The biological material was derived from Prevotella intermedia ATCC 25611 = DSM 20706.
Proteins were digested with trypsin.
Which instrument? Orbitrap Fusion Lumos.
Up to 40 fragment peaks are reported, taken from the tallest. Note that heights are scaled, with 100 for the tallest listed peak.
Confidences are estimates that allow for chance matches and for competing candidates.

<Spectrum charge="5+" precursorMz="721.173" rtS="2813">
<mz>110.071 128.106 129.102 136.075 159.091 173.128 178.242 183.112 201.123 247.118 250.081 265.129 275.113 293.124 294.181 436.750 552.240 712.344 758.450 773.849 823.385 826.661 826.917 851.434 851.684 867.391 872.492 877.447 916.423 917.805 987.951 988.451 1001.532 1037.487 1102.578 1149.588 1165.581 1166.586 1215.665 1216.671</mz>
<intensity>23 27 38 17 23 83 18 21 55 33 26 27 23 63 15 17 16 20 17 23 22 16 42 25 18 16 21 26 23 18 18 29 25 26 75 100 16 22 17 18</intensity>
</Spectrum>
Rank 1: VTVGEVEHPMTEAHSIQWIELITENNEVLRK
Confidence: 0.60
Alternatives: n/a
Precursor neutral mass: 3600.829 Da
Labelled peaks: 110.071 imm. H; 129.102 y1-H2O; 159.091 imm. W; 173.128 a2; 183.112 b2-H2O; 201.123 b2; 436.750 y7^2; 758.450 y6; 872.492 y7; 917.805 y23^3; 1001.532 y8; 1102.578 y9; 1215.665 y10; 1216.671 y10 isotope